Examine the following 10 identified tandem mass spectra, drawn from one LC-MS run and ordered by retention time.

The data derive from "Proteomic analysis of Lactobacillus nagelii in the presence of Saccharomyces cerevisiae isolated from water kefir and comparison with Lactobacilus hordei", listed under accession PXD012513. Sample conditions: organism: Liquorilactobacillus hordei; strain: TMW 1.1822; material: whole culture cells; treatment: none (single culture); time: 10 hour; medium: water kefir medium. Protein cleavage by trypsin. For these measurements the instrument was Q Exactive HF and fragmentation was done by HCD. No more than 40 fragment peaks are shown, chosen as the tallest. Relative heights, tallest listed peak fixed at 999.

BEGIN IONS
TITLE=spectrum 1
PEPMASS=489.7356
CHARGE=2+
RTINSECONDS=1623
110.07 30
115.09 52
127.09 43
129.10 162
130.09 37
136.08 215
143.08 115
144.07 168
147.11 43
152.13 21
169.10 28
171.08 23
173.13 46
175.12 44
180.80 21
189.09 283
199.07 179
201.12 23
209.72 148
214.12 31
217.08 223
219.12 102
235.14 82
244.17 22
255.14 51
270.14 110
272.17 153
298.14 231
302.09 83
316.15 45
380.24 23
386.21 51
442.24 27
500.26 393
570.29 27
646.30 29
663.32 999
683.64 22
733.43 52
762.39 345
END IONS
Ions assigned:
mz,ion
175.12,y1
272.17,y2
386.21,y3
500.26,y4
663.32,y5
762.39,y6
217.08,b2
316.15,b3
255.14,y2-NH3
646.30,y5-NH3
199.07,b2-H2O
298.14,b3-H2O
189.09,a2
136.08,imm Y
Best hit: DTVYNNPR (almost certain)
PTMs: none
Molecular formula: C41H63N13O15
Share of listed intensity explained: 68%
Order taken from the database: D1-T2

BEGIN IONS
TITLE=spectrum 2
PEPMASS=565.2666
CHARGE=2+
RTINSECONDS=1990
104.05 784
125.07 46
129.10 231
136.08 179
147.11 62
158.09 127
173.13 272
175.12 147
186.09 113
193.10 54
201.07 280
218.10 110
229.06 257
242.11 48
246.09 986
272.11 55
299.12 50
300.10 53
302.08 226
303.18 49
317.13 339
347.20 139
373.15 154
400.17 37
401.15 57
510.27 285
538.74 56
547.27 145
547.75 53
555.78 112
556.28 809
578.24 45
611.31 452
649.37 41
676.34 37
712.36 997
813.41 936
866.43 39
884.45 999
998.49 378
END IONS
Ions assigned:
mz,ion
175.12,y1
347.20,y3
510.27,y4
611.31,y5
712.36,y6
813.41,y7
884.45,y8
998.49,y9
246.09,b2
317.13,b3
158.09,y1-NH3
866.43,y8-H2O
229.06,b2-NH3
299.12,b3-H2O
300.10,b3-NH3
400.17,b4-H2O
401.15,b4-NH3
218.10,a2
186.09,internal NA
104.05,imm M
136.08,imm Y
Best hit: MNATTTYTAR (almost certain)
PTMs: none
Molecular formula: C46H76N14O17S
Share of listed intensity explained: 73%
Species: Liquorilactobacillus hordei
Order taken from the database: T8-A9

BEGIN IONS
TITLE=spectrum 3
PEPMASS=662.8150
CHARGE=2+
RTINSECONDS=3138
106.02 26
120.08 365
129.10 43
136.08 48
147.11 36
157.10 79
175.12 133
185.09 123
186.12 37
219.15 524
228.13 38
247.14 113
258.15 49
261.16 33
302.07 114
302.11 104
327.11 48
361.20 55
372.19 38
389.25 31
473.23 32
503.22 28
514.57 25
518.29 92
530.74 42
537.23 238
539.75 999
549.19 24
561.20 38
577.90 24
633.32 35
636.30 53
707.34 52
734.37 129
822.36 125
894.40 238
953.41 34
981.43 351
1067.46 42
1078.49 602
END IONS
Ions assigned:
mz,ion
175.12,y1
389.25,y3
518.29,y4
633.32,y5
734.37,y6
894.40,y7
981.43,y8
1078.49,y9
539.75,y9++
247.14,b2
530.74,y9-H2O++
219.15,a2
157.10,internal PS-CO
185.09,internal PS
561.20,internal PSC(cam)TD
120.08,imm F
Best hit: FVPSC(cam)TDETLR (almost certain)
PTMs: carbamidomethylation on C5
Molecular formula: C56H89N15O20S
Share of listed intensity explained: 74%
Species: Liquorilactobacillus hordei
Order taken from the database: F1-V2, T9-L10
Probable second peptide in the scan: SGINMDAVGEM(ox)GK (2+, m/z 662.80): y1 147.11, b3 258.15, b4 372.19, b5 503.22, y5 537.23, y6 636.30, y7 707.34, y8 822.36, y9 953.41

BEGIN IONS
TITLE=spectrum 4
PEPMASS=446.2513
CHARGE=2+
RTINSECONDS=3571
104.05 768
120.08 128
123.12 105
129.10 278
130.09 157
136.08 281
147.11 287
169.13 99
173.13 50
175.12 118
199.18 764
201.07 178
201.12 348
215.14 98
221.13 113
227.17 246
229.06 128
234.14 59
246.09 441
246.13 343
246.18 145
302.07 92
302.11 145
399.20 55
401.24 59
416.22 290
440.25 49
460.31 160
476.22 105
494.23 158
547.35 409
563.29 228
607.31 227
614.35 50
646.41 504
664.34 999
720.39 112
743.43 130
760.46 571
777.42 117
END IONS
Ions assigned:
mz,ion
147.11,y1
246.18,y2
460.31,y4
547.35,y5
646.41,y6
760.46,y7
246.09,b2
129.10,y1-H2O
130.09,y1-NH3
743.43,y7-NH3
229.06,b2-NH3
401.24,internal VSTL
104.05,imm M
Best hit: MNVSTLVK (almost certain)
PTMs: none
Molecular formula: C38H70N10O12S
Share of listed intensity explained: 42%
Species: Liquorilactobacillus hordei
Order taken from the database: T5-L6

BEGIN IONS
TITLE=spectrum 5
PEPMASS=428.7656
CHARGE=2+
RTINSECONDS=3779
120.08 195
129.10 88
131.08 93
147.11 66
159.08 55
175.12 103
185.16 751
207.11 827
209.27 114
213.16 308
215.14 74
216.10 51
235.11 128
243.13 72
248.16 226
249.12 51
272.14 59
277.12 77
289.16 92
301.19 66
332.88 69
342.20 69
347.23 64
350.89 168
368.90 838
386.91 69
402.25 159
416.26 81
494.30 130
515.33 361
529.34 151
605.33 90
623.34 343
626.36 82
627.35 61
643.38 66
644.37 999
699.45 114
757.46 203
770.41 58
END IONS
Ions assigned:
mz,ion
175.12,y1
289.16,y2
402.25,y3
515.33,y4
644.37,y5
757.46,y6
213.16,b2
342.20,b3
272.14,y2-NH3
626.36,y5-H2O
627.35,y5-NH3
185.16,a2
215.14,internal IE-CO
243.13,internal IE
Best hit: VIEILNR (almost certain)
PTMs: none
Molecular formula: C38H69N11O11
Share of listed intensity explained: 44%
Order taken from the database: none
Probable second peptide in the scan: SFEFVTK (2+, m/z 429.22): y1 147.11, b2 235.11, y2 248.16, y3 347.23, y4 494.30, y5 623.34, y6 770.41

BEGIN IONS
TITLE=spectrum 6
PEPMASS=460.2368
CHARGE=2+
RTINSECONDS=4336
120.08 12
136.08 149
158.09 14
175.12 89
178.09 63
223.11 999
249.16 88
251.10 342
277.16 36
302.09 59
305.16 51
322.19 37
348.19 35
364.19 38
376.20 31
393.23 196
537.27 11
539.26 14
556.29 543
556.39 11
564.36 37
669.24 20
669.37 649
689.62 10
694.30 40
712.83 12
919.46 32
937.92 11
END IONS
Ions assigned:
mz,ion
175.12,y1
322.19,y2
393.23,y3
556.29,y4
669.37,y5
251.10,b2
364.19,b3
158.09,y1-NH3
305.16,y2-NH3
376.20,y3-NH3
539.26,y4-NH3
223.11,a2
919.46,parent
249.16,internal YL-CO
277.16,internal YL
348.19,internal LYA
120.08,imm F
136.08,imm Y
Best hit: SYLYAFR (almost certain)
PTMs: none
Molecular formula: C45H62N10O11
Share of listed intensity explained: 92%
Species: Liquorilactobacillus hordei
Order taken from the database: S1-Y2

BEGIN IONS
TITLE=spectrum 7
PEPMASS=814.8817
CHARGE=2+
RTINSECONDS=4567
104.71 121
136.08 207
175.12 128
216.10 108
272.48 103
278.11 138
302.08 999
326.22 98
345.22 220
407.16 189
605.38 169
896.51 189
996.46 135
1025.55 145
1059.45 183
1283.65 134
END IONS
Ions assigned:
mz,ion
175.12,y1
345.22,y3
605.38,y5
896.51,y7
1025.55,y8
1283.65,y11
136.08,imm Y
Best hit: DETGNSEYQFIAVR (highly likely)
PTMs: none
Molecular formula: C70H105N19O26
Share of listed intensity explained: 36%
Species: Liquorilactobacillus hordei
Order taken from the database: D1-T3, G4-S6, Y8-Q9, F10-I11, A12-V13

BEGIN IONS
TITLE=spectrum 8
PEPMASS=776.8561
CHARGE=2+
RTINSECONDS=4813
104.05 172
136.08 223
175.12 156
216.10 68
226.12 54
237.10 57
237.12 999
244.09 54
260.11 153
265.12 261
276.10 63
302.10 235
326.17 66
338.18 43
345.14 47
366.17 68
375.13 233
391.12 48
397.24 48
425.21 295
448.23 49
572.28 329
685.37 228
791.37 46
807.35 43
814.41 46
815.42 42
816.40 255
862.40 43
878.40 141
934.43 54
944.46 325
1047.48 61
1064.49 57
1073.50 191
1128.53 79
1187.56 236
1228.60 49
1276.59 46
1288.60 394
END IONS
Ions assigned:
mz,ion
175.12,y1
338.18,y2
425.21,y3
572.28,y4
685.37,y5
816.40,y6
944.46,y7
1073.50,y8
1187.56,y9
1288.60,y10
265.12,b2
366.17,b3
237.12,a2
216.10,internal TN
244.09,internal NE
260.11,internal QM
345.14,internal TNE
104.05,imm M
136.08,imm Y
Best hit: TYTNEQMLFSYR (almost certain)
PTMs: none
Molecular formula: C69H101N17O22S
Share of listed intensity explained: 74%
Species: Liquorilactobacillus hordei
Order taken from the database: T1-Y2

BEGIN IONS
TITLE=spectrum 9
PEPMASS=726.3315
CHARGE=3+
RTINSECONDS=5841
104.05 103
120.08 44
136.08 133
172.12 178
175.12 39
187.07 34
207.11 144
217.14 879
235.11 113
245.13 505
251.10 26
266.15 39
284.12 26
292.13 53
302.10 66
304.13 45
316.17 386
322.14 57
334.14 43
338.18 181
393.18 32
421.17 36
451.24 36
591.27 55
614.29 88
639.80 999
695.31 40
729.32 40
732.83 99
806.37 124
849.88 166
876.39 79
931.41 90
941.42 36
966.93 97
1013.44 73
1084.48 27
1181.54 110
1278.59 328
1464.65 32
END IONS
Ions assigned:
mz,ion
175.12,y1
338.18,y2
614.29,y4
729.32,y5
876.39,y6
1013.44,y7
1084.48,y8
1181.54,y9
591.27,y9++
1278.59,y10
639.80,y10++
1464.65,y12
732.83,y12++
806.37,y13++
849.88,y14++
931.41,y15++
966.93,y16++
245.13,b2
316.17,b3
217.14,a2
187.07,internal GE
207.11,internal AY-CO
235.11,internal AY
251.10,internal YS
266.15,internal PPA
284.12,internal GEP
292.13,internal SFG
304.13,internal AYS-H2O
322.14,internal AYS
334.14,internal FGE
421.17,internal SFGE
104.05,imm M
120.08,imm F
136.08,imm Y
Best hit: MLAYSFGEPPAHFDFEYR (almost certain)
PTMs: none
Molecular formula: C103H137N23O28S
Share of listed intensity explained: 93%
Species: Liquorilactobacillus hordei
Order taken from the database: M1-L2, G7-E8, F15-E16

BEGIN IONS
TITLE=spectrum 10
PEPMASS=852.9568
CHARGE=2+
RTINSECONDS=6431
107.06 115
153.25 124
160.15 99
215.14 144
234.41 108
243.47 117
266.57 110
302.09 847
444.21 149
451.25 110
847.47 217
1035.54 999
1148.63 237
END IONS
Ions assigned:
mz,ion
847.47,y7
1035.54,y9
1148.63,y10
444.21,b4
Best hit: LSENLLGMGVIQQFR (highly likely)
PTMs: none
Molecular formula: C75H125N21O22S
Share of listed intensity explained: 47%
Species: Liquorilactobacillus hordei
Order taken from the database: L1-N4, G7-M8, G9-R15